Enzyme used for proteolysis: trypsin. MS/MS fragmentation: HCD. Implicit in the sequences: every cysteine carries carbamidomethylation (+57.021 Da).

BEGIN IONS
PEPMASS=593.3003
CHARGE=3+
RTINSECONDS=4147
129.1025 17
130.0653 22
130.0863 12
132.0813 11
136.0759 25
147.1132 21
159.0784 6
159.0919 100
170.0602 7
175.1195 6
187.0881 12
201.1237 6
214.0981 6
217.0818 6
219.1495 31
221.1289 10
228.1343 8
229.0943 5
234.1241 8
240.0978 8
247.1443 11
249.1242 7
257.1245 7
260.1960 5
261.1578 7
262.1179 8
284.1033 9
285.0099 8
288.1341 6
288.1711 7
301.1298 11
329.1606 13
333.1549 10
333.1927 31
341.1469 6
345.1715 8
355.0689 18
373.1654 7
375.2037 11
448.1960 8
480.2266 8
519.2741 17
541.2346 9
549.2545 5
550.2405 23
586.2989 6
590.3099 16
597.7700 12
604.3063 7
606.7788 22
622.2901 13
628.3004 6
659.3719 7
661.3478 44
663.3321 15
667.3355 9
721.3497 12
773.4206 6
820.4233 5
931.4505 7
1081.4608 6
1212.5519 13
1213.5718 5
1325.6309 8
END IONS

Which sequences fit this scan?
FVQQTWNNVAAWWK
Reliability: confident

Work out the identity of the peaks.
129.1025 y1-H2O, 130.0863 y1-NH3, 147.1132 y1, 159.0919 imm W, 219.1495 a2, 247.1443 b2, 329.1606 int AAW, 333.1927 y2, 375.2037 b3, 519.2741 y3, 586.2989 b5-H2O, 590.3099 y4, 604.3063 b5, 661.3478 y5

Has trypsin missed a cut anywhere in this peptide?
Zero.